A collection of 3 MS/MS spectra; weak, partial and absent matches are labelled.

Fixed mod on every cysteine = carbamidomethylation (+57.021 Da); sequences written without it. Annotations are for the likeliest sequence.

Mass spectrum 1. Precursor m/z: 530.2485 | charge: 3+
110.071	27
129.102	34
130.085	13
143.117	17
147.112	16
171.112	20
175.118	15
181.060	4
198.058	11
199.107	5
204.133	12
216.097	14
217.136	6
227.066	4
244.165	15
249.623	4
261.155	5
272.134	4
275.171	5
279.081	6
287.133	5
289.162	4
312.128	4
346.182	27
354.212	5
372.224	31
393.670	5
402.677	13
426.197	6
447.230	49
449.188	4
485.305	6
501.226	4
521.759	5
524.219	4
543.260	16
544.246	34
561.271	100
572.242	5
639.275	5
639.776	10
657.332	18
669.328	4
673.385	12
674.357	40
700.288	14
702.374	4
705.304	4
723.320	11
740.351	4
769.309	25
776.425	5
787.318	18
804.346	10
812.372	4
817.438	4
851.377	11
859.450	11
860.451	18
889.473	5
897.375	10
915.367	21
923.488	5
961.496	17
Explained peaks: 175.118: y1 +R, 289.162: y2 +N, 346.182: y3 +G, 447.230: y4 +T, 561.271: y5 +N, 674.357: y6 +L, 279.081: b2 +M[+15.9949]M, 700.288: b7, 787.318: b8 +S, 915.367: b9 +Q, 272.134: y2-NH3, 543.260: y5-H2O, 544.246: y5-NH3, 657.332: y6-NH3, 521.759: y11-H2O^2, 723.320: b8-CH4SO, 769.309: b8-H2O, 851.377: b9-CH4SO, 897.375: b9-H2O, 449.188: b9-H2O^2, 216.097: SQ internal, 110.071: imm. H
Best candidate: M[+15.9949]MLHGGGSQLNTGNR [50%]; alternatively MM[+15.9949]LHGGGSQLNTGNR [50%]

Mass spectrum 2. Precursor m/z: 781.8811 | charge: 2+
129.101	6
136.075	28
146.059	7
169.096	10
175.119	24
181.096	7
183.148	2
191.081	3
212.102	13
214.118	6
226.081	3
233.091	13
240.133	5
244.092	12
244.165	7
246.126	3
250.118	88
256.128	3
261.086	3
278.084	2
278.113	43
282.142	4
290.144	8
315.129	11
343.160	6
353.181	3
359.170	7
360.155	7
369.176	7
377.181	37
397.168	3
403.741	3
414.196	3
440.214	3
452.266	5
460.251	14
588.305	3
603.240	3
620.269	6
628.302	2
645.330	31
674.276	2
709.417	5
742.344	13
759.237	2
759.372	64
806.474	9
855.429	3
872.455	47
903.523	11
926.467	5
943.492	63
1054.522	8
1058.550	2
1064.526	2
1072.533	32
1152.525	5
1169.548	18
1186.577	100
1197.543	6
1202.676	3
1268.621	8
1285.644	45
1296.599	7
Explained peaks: 175.119: y1 +R, 290.144: y2 +D, 460.251: y4 +GI, 588.305: y5 +Q, 645.330: y6 +G, 759.372: y7 +N, 872.455: y8 +I, 943.492: y9 +A, 1072.533: y10 +E, 1186.577: y11 +N, 1285.644: y12 +V, 278.113: b2 +NY, 377.181: b3 +V, 620.269: b5 +NE, 628.302: y6-NH3, 742.344: y7-NH3, 855.429: y8-NH3, 926.467: y9-NH3, 1054.522: y10-H2O, 1169.548: y11-NH3, 1268.621: y12-NH3, 261.086: b2-NH3, 359.170: b3-H2O, 360.155: b3-NH3, 603.240: b5-NH3, 674.276: b6-NH3, 250.118: a2, 214.118: VN internal, 226.081: NE-H2O internal, 244.092: NE internal, 315.129: NEA internal, 343.160: VNE internal, 414.196: VNEA internal, 136.075: imm. Y
Best candidate: NYVNEAINGQGIDR [99%]
Molecular formula: C65H103N21O24
Calculated monoisotopic mass: 1561.7485 Da
Precursor error: -0.5 ppm
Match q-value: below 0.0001

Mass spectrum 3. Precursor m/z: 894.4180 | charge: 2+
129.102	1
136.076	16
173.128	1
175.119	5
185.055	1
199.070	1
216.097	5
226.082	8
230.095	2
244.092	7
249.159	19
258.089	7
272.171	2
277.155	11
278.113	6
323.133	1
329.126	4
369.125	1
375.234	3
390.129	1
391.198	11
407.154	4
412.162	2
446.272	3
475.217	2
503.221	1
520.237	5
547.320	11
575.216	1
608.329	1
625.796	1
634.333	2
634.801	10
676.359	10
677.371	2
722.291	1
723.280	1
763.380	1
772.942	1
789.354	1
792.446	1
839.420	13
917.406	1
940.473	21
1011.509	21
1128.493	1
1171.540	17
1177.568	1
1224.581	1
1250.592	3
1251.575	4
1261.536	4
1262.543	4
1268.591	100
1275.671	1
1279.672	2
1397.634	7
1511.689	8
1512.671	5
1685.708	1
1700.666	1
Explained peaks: 175.119: y1 +R, 375.234: y3 +SL, 446.272: y4 +A, 547.320: y5 +T, 676.359: y6 +E, 839.420: y7 +Y, 940.473: y8 +T, 1011.509: y9 +A, 1171.540: y10 +C, 1268.591: y11 +P, 634.801: y11^2, 1397.634: y12 +E, 1511.689: y13 +N, 277.155: b2 +LY, 391.198: b3 +N, 520.237: b4 +E, 1250.592: y11-H2O, 1251.575: y11-NH3, 625.796: y11-H2O^2, 249.159: a2, 216.097: NE-CO internal, 226.082: NE-H2O internal, 230.095: PC-CO internal, 244.092: NE internal, 258.089: PC internal, 278.113: YN internal, 329.126: PCA internal, 407.154: YNE internal, 136.076: imm. Y
Best candidate: LYNEPCATYETASLR [99%]
Molecular formula: C77H118N20O27S
Calculated monoisotopic mass: 1786.8196 Da
Precursor error: +1.0 ppm
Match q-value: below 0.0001

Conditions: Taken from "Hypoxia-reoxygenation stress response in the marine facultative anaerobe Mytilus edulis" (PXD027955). The analysed material came from Mytilus edulis. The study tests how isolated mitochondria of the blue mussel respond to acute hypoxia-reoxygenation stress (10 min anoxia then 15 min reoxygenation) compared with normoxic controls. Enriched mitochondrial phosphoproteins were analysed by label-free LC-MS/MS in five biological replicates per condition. The proteins underwent trypsin digestion. MS used: Q Exactive.